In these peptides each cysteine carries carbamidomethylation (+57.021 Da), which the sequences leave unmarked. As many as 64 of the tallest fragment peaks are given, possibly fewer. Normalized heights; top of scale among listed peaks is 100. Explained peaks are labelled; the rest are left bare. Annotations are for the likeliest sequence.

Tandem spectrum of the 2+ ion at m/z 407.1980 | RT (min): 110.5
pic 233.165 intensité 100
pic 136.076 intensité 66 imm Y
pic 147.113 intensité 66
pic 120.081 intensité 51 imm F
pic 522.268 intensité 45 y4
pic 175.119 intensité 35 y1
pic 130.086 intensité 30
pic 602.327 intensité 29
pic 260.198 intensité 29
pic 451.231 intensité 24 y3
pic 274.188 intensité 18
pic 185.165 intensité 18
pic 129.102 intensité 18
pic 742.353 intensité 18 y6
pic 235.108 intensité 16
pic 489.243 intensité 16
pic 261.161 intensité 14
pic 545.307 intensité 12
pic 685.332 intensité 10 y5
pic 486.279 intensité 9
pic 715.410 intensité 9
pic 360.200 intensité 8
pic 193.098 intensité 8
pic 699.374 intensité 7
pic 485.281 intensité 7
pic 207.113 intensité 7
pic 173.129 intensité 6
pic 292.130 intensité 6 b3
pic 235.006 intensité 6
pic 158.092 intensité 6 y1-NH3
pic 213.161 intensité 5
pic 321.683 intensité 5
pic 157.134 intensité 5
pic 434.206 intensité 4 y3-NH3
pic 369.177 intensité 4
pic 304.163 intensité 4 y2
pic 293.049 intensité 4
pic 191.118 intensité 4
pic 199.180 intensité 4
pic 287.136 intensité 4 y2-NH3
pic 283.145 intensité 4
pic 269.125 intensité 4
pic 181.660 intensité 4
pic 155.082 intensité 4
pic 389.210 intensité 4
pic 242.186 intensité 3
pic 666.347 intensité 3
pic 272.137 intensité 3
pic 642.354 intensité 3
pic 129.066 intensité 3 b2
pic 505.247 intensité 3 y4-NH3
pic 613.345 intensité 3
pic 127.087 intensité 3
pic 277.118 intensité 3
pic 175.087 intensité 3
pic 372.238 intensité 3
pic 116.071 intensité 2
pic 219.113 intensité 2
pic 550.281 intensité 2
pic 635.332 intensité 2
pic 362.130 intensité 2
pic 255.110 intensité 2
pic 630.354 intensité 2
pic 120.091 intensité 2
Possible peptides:
1) AGYAFER, 0.99
Chemical formula: C37H52N10O11 | Theoretical neutral mass: 812.3817 Da | Error: -0.3 ppm | Bonds covered: 6 of 6 | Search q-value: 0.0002 | Protein: Proteasome-associated ATPase (mpa, P9WQN5) | Species: Mycobacterium tuberculosis | Neutral mass: 812.381 Da | Residues whose order the peaks leave open: none

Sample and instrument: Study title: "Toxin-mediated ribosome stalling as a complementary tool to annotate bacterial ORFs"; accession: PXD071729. Species of origin: Mycobacterium tuberculosis H37Rv. Digestion of the proteins employed trypsin. Instrument: Orbitrap Eclipse.